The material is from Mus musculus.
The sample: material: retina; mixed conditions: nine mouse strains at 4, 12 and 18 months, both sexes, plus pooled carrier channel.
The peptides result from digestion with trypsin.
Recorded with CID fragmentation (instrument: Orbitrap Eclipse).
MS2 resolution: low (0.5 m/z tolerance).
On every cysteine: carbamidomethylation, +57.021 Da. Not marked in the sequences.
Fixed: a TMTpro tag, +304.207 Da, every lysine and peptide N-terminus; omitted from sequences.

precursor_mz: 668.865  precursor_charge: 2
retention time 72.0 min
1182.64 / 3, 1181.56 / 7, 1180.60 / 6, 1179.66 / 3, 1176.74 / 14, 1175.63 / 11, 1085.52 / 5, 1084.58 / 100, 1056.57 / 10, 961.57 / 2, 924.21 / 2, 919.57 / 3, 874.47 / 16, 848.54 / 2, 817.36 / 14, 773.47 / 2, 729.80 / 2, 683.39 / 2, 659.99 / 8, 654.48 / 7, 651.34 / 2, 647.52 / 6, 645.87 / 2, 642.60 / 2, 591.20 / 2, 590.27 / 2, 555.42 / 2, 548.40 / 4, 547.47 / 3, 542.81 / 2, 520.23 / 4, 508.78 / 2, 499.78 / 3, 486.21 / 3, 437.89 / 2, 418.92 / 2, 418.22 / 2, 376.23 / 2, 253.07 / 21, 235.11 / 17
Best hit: SYVYGPIPH
Probability: 99%
Calculated monoisotopic mass: 1335.7148 Da | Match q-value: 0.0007 | Source protein: Cytochrome c oxidase subunit 4 isoform 1, mitochondrial (Cox4i1, P19783) | Position in protein: 123-131 | Measured neutral mass: 1335.715 Da | Specificity: one end was not made by the enzyme
Matched peaks: y2 (253.07); y5 (520.23); y6 (683.39); b3 (654.48); b4 (817.36); b5 (874.47); b7 (1084.58); b8 (1181.56); y2-H2O (235.11); a7 (1056.57); parent-H2O++ (659.99); b7 isotope (1085.52); b8 isotope (1182.64)